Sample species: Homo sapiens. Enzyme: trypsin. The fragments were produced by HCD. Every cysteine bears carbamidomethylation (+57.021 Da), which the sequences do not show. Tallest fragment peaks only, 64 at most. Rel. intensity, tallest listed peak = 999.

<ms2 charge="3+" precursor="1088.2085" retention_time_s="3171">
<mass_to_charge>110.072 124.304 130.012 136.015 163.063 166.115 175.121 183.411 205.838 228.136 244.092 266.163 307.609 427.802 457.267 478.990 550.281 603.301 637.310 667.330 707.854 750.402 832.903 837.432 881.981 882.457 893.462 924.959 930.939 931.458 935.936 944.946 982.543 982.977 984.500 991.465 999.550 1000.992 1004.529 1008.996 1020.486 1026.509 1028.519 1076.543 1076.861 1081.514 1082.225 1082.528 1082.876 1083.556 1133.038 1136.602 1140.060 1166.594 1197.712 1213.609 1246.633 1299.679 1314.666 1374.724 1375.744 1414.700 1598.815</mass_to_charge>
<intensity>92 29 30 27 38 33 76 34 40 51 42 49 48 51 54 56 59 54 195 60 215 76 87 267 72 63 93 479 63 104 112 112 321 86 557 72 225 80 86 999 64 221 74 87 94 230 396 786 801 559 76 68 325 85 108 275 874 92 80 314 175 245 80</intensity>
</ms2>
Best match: NSVRIGQLMHYDYSSHKYVFSISNNFR [secure, 99%]
Modifications: none
Molecular formula: C146H216N42O42S
Theoretical neutral mass: 3261.5778 Da
Explained intensity: 69%
Organism: Homo sapiens
Precursor neutral mass: 3261.604 Da
Fragment annotation:
ion	m/z
immonium H	110.072
y1	175.121
internal HK	266.163
y4	550.281
y5	637.310
b12 2+	707.854
y6	750.402
b14 2+	832.903
y7	837.432
y15 2+	924.959
b16-H2O 2+	935.936
b16 2+	944.946
y8	984.500
b9	999.550
b17 2+	1008.996
b18-H2O 2+	1081.514
p-H2O 3+	1082.225
p-NH3 3+	1082.528
y9	1083.556
b10	1136.602
b19 2+	1140.060
b20 2+	1213.609
y10	1246.633
b11	1299.679
y11	1374.724
b12	1414.700
y13	1598.815